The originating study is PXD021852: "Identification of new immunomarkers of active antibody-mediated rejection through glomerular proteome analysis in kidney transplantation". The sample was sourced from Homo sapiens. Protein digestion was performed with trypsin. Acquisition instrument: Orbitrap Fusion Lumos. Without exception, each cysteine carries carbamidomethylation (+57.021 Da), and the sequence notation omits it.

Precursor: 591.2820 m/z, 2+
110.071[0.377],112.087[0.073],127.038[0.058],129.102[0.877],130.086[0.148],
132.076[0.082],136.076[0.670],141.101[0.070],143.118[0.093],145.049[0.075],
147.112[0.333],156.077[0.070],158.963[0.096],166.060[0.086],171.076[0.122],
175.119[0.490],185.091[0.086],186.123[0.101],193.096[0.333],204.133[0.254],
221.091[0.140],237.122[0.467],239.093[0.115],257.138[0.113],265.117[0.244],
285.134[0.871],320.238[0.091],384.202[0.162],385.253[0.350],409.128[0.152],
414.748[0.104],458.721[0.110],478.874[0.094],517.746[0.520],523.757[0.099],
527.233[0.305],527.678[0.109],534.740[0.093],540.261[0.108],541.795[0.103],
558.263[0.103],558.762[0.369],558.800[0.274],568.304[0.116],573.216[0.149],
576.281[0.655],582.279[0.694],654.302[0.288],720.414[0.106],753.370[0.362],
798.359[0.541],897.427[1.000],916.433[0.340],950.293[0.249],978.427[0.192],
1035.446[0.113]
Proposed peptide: FHVEEEGKGK and a sodium ion in place of a proton (+21.982 Da), position not fixed by the fragments - 0.90
Protein's organism: Homo sapiens
Marked peaks:
| m/z | ion |
|---|---|
| 110.071 | Imm-H |
| 129.102 | y1-H2O |
| 130.086 | y1-NH3 |
| 147.112 | y1 |
| 186.123 | y2-H2O |
| 204.133 | y2 |
| 257.138 | a2 |
| 285.134 | b2 |
| 384.202 | b3 |
| 517.746 | y9++ |
| 582.279 | prec-H2O++ |
| 798.359 | y7 |
| 897.427 | y8 |
| 978.427 | b8 |
| 1035.446 | b9 |